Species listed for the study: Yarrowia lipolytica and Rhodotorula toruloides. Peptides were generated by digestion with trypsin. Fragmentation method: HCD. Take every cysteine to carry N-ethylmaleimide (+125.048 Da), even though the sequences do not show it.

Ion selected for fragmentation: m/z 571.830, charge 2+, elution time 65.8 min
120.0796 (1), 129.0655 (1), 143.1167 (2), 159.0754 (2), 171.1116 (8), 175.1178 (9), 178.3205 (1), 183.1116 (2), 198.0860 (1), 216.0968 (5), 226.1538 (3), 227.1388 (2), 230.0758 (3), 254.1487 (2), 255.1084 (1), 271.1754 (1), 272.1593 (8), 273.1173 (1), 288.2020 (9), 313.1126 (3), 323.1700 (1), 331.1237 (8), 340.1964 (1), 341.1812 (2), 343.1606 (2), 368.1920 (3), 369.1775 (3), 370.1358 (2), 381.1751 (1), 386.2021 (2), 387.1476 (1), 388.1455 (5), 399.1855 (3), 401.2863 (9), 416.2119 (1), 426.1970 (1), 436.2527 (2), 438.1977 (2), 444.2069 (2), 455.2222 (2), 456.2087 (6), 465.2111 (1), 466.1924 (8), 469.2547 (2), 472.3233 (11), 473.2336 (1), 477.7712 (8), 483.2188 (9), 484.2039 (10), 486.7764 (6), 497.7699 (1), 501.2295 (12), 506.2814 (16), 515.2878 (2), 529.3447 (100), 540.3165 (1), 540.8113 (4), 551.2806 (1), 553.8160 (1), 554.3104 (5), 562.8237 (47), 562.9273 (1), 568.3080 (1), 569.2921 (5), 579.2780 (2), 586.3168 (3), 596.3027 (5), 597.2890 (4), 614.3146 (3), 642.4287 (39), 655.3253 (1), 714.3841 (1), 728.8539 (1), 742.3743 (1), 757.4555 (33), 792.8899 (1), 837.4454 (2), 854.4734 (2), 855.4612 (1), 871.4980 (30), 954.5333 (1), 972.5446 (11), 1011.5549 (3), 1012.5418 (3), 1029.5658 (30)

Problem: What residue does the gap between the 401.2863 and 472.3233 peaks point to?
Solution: The interval measures 71.0370 and matches alanine (A), residue mass 71.0371.

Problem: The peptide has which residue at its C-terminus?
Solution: R = arginine.

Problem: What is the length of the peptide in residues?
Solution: 11 residues in total.

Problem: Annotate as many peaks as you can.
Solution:
175.1178,y1 +R
288.2020,y2 +L
401.2863,y3 +I
472.3233,y4 +A
529.3447,y5 +G
642.4287,y6 +I
757.4555,y7 +D
871.4980,y8 +N
436.2527,y8^2+
972.5446,y9 +T
486.7764,y9^2+
1029.5658,y10 +G
515.2878,y10^2+
171.1116,b2 +LG
272.1593,b3 +T
386.2021,b4 +N
501.2295,b5 +D
614.3146,b6 +I
742.3743,b8 +GA
855.4612,b9 +I
271.1754,y2-NH3
854.4734,y8-NH3
954.5333,y9-H2O
477.7712,y9-H2O^2+
1011.5549,y10-H2O
1012.5418,y10-NH3
506.2814,y10-H2O^2+
254.1487,b3-H2O
368.1920,b4-H2O
369.1775,b4-NH3
483.2188,b5-H2O
484.2039,b5-NH3
596.3027,b6-H2O
597.2890,b6-NH3
837.4454,b9-H2O
143.1167,a2
473.2336,a5
586.3168,a6
562.8237,prec-H2O^2+
129.0655,internal-GA
159.0754,internal-GT
198.0860,internal-TN-H2O
216.0968,internal-TN
230.0758,internal-ND
255.1084,internal-GTN-H2O
273.1173,internal-GTN
313.1126,internal-TND-H2O
331.1237,internal-TND
343.1606,internal-NDI
388.1455,internal-GTND
444.2069,internal-TNDI

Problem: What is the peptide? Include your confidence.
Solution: LGTNDIGAILR
Assignment confidence: 0.99

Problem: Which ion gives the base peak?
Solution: The signal at m/z 529.3447 corresponds to y5, namely the last 5 residues (GAILR), charge 1+.

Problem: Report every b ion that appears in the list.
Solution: b2, b3, b4, b5, b6, b8 and b9.

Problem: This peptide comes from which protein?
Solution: DNA-directed RNA polymerase subunit (RHTO0S_03e08702g, A0A061AMJ1, Rhodotorula toruloides), residues 1656 to 1666 (other genes whose proteins hold it: 3).

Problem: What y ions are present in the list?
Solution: y1, y2, y3, y4, y5, y6, y7, y8, y9 and y10.